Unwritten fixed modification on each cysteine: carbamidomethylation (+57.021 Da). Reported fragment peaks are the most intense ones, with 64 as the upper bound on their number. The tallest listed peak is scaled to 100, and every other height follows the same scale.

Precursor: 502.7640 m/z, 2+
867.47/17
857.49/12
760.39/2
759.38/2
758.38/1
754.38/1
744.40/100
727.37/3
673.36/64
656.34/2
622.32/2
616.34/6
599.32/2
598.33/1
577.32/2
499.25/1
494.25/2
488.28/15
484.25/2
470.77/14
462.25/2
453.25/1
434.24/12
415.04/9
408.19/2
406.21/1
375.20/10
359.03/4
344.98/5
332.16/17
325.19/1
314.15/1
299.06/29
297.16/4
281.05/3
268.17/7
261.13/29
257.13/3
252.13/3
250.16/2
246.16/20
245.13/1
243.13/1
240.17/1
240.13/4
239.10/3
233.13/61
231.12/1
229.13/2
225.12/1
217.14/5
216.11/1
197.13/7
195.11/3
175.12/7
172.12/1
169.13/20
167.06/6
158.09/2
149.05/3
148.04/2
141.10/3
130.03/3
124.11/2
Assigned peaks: 175.12 (y1 +R); 246.16 (y2 +A); 375.20 (y3 +E); 488.28 (y4 +L); 616.34 (y5 +Q); 673.36 (y6 +G); 744.40 (y7 +A); 857.49 (y8 +L); 261.13 (b2 +M(+15.99)L); 332.16 (b3 +A); 158.09 (y1-NH3); 229.13 (y2-NH3); 598.33 (y5-H2O); 599.32 (y5-NH3); 656.34 (y6-NH3); 727.37 (y7-NH3); 197.13 (b2-CH4SO); 268.17 (b3-CH4SO); 314.15 (b3-H2O); 325.19 (b4-CH4SO); 453.25 (b5-CH4SO); 233.13 (a2); 470.77 (p-CH4SO++); 494.25 (p-NH3++); 225.12 (int. LE-H2O); 243.13 (int. LE); 257.13 (int. AGQ)
Putative peptide: M(+15.99)LAGQLEAR
Certainty: confident, 99%
Formula: C41H73N13O14S
Calculated mass: 1003.5121 Da
Matched intensity: 70%
Bonds covered: 8 of 8
Residues the ladder does not order: none

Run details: The sample originates from Homo sapiens. The peptides come from proteins digested with trypsin. Spectra were acquired by HCD fragmentation.